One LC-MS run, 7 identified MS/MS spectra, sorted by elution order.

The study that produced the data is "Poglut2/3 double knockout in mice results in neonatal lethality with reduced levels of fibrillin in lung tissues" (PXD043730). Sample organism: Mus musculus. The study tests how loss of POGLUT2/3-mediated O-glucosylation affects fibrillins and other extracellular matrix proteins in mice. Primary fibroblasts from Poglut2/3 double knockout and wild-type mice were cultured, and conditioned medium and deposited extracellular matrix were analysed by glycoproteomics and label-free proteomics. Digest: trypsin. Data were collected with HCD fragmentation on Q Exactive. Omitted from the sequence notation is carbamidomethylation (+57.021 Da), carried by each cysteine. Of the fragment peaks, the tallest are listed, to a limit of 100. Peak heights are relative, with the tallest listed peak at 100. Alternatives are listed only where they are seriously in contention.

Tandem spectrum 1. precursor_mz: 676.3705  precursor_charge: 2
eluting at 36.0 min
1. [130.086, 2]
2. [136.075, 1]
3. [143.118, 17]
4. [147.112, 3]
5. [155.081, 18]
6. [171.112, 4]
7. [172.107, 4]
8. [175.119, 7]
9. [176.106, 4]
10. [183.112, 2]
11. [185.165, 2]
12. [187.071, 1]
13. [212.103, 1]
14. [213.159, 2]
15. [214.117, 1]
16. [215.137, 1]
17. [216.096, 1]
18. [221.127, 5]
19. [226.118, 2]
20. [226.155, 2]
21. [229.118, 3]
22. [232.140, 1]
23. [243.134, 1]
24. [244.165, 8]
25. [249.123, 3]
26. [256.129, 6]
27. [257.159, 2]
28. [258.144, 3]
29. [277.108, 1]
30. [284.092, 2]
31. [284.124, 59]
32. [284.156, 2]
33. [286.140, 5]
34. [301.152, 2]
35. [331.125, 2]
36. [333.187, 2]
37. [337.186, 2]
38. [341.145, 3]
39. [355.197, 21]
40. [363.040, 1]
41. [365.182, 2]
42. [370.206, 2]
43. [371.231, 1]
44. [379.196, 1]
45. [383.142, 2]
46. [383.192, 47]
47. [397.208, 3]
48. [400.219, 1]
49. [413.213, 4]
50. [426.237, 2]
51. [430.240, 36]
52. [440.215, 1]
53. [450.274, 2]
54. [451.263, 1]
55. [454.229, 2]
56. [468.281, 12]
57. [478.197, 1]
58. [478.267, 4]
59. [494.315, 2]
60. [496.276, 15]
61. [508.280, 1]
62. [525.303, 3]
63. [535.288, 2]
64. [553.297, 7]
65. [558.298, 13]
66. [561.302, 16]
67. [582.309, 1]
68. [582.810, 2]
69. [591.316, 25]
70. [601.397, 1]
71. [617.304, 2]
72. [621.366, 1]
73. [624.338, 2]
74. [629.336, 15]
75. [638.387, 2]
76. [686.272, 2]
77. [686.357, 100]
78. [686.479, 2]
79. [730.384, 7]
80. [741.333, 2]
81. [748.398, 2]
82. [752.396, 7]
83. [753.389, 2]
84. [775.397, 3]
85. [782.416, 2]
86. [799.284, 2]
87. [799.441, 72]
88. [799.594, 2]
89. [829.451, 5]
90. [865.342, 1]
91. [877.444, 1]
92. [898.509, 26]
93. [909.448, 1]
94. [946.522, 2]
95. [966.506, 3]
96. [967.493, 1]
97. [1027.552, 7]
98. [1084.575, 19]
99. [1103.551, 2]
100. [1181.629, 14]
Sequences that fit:
* GIPGEVLGAQPGTR (confident)
Formula: C58H98N18O19
Intensity explained: 74%
Backbone bonds with an ion: 11 of 13
Assigned peaks: a2 (143.118); internal PG (155.081); b2 (171.112); y1 (175.119); internal VL-CO (185.165); internal GE (187.071); internal VL (213.159); internal QP (226.118); internal EV (229.118); internal PGT (256.129); internal PGE (284.124); internal GEV (286.140); y3 (333.187); internal LGAQ (370.206); internal PGEV (383.192); internal IPGE (397.208); y4-NH3 (413.213); a5 (426.237); y4 (430.240); b5 (454.229); internal PGEVL (496.276); a6 (525.303); b6-H2O (535.288); b6 (553.297); y5 (558.298); y12-H2O++ (582.309); y12-H2O++ iso1 (582.810); y12++ (591.316); y6 (629.336); y7 (686.357); y8-NH3 (782.416); y8 (799.441); y9 (898.509); y10 (1027.552); y11 (1084.575); y12 (1181.629)

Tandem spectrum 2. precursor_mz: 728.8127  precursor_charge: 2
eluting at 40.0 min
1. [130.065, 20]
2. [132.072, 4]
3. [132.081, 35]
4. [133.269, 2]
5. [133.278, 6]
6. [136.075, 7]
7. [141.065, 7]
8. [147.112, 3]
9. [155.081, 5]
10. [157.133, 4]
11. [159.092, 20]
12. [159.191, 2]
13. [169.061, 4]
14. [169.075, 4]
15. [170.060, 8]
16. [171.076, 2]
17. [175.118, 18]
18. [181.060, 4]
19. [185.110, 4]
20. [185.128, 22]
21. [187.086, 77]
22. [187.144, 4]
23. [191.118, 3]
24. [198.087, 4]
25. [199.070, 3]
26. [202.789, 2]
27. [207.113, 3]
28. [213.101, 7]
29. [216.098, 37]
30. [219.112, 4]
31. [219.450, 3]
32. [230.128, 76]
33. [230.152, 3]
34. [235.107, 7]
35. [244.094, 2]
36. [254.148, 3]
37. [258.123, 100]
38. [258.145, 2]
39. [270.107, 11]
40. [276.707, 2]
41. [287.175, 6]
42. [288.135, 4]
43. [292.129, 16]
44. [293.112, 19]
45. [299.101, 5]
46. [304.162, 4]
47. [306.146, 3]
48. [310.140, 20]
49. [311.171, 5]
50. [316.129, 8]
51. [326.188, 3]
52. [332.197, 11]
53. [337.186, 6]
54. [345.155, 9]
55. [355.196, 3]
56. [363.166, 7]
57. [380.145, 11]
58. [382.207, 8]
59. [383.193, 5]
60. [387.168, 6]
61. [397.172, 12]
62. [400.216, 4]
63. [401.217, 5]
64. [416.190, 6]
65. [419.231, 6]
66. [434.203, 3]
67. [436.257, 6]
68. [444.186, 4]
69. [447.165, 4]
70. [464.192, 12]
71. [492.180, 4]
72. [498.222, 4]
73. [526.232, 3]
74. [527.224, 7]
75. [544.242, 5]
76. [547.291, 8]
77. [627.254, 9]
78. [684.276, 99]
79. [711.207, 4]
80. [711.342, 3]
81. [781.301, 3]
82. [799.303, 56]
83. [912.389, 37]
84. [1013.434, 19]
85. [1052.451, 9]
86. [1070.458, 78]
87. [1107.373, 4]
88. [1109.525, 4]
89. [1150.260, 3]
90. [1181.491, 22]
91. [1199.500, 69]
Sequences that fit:
* AWEGTLDGYCER (confident)
Formula: C62H89N17O22S
Intensity explained: 56%
Backbone bonds with an ion: 10 of 11
Assigned peaks: imm(Y) (136.075); imm(W) (159.092); y1 (175.118); a2 (230.128); b2 (258.123); internal WE-CO (288.135); y2 (304.162); internal WE (316.129); b3 (387.168); a4 (416.190); b4 (444.186); y3-NH3 (447.165); y3 (464.192); b5-H2O (527.224); y4 (627.254); y5 (684.276); y6 (799.303); y7 (912.389); y8 (1013.434); y9-H2O (1052.451); y9 (1070.458); y10-H2O (1181.491); y10 (1199.500)

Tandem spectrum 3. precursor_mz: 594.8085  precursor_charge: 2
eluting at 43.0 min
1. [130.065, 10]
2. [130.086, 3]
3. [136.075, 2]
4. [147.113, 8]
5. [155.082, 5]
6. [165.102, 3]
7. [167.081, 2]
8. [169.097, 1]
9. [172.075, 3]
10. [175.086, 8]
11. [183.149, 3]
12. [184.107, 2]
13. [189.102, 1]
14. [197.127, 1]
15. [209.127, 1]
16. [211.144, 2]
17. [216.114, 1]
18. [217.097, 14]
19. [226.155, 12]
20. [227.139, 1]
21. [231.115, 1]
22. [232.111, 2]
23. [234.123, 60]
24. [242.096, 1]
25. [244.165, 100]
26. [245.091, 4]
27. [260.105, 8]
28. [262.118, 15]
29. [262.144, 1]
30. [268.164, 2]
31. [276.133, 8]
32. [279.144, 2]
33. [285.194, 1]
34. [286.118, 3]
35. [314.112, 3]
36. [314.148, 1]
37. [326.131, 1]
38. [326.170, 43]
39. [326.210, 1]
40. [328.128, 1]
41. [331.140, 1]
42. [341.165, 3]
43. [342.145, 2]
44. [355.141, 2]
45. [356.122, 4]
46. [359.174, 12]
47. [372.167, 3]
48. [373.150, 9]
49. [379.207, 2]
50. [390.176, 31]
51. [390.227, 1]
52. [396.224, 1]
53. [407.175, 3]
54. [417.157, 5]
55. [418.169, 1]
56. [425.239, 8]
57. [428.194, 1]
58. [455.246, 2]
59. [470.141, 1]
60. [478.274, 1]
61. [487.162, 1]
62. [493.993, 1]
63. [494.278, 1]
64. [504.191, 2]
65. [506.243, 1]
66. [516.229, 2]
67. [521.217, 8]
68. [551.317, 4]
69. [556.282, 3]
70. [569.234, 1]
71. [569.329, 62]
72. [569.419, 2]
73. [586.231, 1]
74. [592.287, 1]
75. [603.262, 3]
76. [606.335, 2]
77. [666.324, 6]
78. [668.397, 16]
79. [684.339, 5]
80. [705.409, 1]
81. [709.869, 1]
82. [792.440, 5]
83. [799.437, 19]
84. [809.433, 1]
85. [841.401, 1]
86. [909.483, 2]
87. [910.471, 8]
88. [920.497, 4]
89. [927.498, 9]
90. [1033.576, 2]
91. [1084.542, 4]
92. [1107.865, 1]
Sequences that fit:
* NFQMVPLDPK (confident)
Formula: C54H85N13O15S
Intensity explained: 76%
Backbone bonds with an ion: 6 of 9
Assigned peaks: y1-NH3 (130.086); y1 (147.113); internal PL-CO (183.149); internal VP (197.127); internal PL (211.144); y2-H2O (226.155); y2-NH3 (227.139); internal MV (231.115); internal QM-CO (232.111); a2 (234.123); y2 (244.165); b2-NH3 (245.091); internal QM (260.105); b2 (262.118); internal FQ (276.133); internal PLD (326.170); internal QMV (359.174); b3-H2O (372.167); b3-NH3 (373.150); b3 (390.176); internal FQM (407.175); internal VPLD (425.239); y4-NH3 (455.246); b4-NH3 (504.191); internal FQMV (506.243); b4 (521.217); y5-H2O (551.317); y5 (569.329); b5-NH3 (603.262); y6 (668.397); y7 (799.437); y8-H2O (909.483); y8-NH3 (910.471); y8 (927.498)

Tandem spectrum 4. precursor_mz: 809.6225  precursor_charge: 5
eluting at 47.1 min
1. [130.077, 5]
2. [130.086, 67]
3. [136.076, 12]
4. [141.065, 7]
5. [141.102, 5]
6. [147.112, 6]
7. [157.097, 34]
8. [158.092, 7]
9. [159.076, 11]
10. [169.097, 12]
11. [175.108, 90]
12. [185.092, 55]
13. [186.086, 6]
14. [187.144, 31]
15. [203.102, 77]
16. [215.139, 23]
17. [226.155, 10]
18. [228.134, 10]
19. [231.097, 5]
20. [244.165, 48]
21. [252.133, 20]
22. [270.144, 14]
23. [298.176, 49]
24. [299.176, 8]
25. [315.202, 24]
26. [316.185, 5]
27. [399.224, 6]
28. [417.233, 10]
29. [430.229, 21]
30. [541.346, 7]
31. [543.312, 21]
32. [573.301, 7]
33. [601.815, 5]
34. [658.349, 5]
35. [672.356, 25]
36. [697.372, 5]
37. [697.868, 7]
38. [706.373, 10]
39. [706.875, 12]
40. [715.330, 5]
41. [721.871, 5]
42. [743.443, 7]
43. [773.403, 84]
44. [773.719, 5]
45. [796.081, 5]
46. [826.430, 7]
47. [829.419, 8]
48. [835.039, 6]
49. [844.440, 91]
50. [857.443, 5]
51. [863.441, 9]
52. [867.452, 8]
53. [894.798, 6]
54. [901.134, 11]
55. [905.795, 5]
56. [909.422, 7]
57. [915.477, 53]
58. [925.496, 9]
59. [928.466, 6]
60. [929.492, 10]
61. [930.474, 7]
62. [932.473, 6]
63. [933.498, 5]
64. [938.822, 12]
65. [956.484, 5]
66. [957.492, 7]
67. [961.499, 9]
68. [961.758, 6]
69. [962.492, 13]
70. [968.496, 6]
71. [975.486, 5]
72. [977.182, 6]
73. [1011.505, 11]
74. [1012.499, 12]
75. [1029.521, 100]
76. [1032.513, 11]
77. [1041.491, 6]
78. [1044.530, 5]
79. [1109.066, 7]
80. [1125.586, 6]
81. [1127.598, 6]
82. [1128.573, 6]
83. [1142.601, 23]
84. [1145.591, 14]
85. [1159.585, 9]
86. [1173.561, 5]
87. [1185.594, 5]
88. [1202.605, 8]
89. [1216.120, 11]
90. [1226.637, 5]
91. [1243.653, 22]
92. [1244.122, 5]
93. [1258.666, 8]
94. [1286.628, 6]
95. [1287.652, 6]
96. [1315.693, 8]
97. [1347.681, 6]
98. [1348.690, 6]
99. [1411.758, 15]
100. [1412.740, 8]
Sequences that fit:
* TTLTGLRPGTEYGIGVSAVKGDKESDPATINAATEIDAPK (fairly confident)
Formula: C174H287N47O63
Intensity explained: 76%
Backbone bonds with an ion: 19 of 39
Assigned peaks: y1-NH3 (130.086); imm(Y) (136.076); internal TG-H2O (141.065); internal PA-CO (141.102); y1 (147.112); internal GV (157.097); internal NA-CO (158.092); internal TG (159.076); internal PA (169.097); a2 (175.108); b2-H2O (185.092); internal NA (186.086); internal TL-CO (187.144); b2 (203.102); internal TL (215.139); y2-H2O (226.155); internal IN (228.134); internal TE (231.097); y2 (244.165); internal PAT-H2O (252.133); internal PAT (270.144); b3-H2O (298.176); y3 (315.202); b3 (316.185); b4-H2O (399.224); b4 (417.233); y4 (430.229); y5 (543.312); y6 (672.356); y14-H2O++ (697.372); y14-H2O++ iso1 (697.868); y14++ (706.373); y14++ iso1 (706.875); b7 (743.443); y7 (773.403); y8-H2O (826.430); y8 (844.440); y9 (915.477); y10-H2O (1011.505); y10-NH3 (1012.499); y10 (1029.521); y11-NH3 (1125.586); b11 (1127.598); y11 (1142.601); y12 (1243.653); b13 (1347.681); precursor+++ (1348.690)

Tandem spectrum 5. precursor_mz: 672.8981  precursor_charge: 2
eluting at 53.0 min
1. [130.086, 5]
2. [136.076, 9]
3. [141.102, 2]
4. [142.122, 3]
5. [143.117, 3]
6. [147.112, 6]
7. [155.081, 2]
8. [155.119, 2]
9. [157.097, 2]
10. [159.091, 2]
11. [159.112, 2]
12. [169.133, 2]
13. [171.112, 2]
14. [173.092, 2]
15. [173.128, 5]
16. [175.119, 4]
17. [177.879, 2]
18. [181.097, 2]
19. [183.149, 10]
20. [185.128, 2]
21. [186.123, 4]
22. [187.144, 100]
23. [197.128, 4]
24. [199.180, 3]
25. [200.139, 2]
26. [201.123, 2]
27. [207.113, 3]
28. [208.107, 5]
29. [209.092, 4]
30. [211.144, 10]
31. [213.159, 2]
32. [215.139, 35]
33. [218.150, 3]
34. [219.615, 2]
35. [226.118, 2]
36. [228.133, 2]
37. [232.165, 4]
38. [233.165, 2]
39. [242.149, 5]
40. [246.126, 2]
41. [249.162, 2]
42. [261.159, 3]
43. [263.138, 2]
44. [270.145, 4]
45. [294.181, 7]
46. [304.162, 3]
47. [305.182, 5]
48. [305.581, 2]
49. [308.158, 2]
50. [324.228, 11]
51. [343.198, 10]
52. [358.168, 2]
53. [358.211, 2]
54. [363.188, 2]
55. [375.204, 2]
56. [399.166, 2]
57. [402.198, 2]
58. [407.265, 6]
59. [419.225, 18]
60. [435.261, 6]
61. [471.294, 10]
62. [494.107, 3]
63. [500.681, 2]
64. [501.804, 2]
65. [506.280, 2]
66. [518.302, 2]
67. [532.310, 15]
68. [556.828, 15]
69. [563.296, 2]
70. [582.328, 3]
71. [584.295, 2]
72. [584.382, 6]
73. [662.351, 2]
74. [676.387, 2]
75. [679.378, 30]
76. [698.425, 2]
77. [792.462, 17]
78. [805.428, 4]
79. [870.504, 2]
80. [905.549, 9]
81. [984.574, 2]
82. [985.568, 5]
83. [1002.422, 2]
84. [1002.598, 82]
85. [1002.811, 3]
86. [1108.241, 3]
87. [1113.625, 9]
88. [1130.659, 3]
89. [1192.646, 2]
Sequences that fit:
* TLQPLLFINSAK (confident)
Formula: C63H105N15O17
Intensity explained: 74%
Backbone bonds with an ion: 10 of 11
Assigned peaks: y1-NH3 (130.086); y1 (147.112); internal PL-CO (183.149); a2 (187.144); b2-H2O (197.128); y2-H2O (200.139); y2-NH3 (201.123); internal PL (211.144); b2 (215.139); y2 (218.150); internal QP (226.118); internal IN (228.133); internal LF-CO (233.165); internal LQ (242.149); internal LF (261.159); y3 (305.182); internal PLL (324.228); b3 (343.198); internal FIN (375.204); y4-NH3 (402.198); y4 (419.225); internal PLLF (471.294); y9++ (501.804); y5 (532.310); y10-H2O++ (556.828); internal PLLFI (584.382); y6-NH3 (662.351); y6 (679.378); internal PLLFIN (698.425); y7 (792.462); y8 (905.549); y9-NH3 (985.568); y9 (1002.598); y10-NH3 (1113.625); y10 (1130.659)

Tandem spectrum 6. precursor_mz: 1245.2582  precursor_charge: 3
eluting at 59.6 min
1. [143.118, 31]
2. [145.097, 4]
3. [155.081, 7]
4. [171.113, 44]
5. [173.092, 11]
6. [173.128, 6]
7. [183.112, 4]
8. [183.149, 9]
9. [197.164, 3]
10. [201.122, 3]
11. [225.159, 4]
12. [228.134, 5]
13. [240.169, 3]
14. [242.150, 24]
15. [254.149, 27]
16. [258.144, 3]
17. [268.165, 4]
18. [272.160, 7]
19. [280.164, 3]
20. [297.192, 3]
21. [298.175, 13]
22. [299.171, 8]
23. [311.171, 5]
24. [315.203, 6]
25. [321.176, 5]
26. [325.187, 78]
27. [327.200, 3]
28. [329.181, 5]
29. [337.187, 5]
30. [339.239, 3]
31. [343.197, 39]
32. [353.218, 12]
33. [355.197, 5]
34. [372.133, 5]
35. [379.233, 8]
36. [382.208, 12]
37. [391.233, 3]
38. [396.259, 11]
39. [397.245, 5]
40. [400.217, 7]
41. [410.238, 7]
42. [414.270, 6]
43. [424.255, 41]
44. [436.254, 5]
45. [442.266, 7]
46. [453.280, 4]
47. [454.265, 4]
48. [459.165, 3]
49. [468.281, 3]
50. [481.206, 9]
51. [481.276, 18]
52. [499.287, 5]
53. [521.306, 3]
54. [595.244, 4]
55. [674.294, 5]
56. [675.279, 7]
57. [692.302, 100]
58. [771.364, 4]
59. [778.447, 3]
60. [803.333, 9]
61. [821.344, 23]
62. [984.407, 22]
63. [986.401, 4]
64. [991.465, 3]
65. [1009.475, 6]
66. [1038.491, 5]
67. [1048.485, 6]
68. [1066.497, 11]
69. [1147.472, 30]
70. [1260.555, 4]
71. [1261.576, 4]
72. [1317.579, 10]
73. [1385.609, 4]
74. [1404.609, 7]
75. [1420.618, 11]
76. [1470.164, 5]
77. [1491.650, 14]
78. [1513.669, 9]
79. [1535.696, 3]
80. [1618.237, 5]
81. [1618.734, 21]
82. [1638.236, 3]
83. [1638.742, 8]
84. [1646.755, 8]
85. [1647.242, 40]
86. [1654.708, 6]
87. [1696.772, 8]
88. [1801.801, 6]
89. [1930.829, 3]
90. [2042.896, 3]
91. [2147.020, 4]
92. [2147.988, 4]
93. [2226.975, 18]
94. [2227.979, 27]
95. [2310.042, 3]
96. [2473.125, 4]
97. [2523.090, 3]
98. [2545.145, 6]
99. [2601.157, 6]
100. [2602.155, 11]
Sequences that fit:
* AVATVGPISVAMDASHPSLQFYSSGIYYEPNCSSK (confident)
Formula: C165H249N41O54S2
Intensity explained: 66%
Backbone bonds with an ion: 19 of 34
Assigned peaks: a2 (143.118); internal AT-CO (145.097); internal GP (155.081); b2 (171.113); internal AT (173.092); internal TV-CO (173.128); internal TV-H2O (183.112); internal TV (201.122); b3 (242.150); internal VGP (254.149); internal TVG (258.144); internal GPI (268.165); internal VAT (272.160); internal PIS-H2O (280.164); internal PIS (298.175); internal SLQ-H2O (311.171); a4 (315.203); y3 (321.176); b4-H2O (325.187); internal SLQ (329.181); b4 (343.197); internal TVGP (355.197); internal PNC (372.133); internal PISV (397.245); a5 (414.270); b5-H2O (424.255); b5 (442.266); internal PNCS (459.165); internal PISVA (468.281); y4 (481.206); b6-H2O (481.276); b6 (499.287); y5 (595.244); y6-H2O (674.294); y6-NH3 (675.279); y6 (692.302); b9-H2O (778.447); y7-H2O (803.333); y7 (821.344); y8 (984.407); y9 (1147.472); y10 (1260.555); y22++ (1261.576); y11 (1317.579); y12 (1404.609); y13 (1491.650); y29++ (1618.237); y30-NH3++ (1638.236); y30-NH3++ iso1 (1638.742); y30++ (1646.755); y14 (1654.708); y17 (2042.896)

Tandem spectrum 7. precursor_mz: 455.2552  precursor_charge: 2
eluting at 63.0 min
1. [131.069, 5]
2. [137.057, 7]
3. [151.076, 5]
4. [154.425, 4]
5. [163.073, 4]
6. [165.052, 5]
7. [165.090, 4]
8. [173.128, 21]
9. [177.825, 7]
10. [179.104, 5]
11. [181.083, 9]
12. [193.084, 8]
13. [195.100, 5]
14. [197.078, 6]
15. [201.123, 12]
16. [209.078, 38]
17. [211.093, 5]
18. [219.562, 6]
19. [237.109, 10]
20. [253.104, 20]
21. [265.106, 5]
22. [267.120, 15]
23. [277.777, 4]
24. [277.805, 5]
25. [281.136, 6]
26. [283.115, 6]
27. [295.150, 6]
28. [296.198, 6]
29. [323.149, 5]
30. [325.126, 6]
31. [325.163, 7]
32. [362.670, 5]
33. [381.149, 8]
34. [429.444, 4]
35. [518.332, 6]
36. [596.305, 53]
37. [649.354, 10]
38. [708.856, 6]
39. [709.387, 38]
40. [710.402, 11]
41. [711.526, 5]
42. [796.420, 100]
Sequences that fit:
* ISLQYTGK (fairly confident)
Formula: C41H68N10O13
Intensity explained: 46%
Backbone bonds with an ion: 3 of 7
Assigned peaks: a2 (173.128); b2 (201.123); b3-H2O (296.198); y5 (596.305); y6 (709.387); y7 (796.420)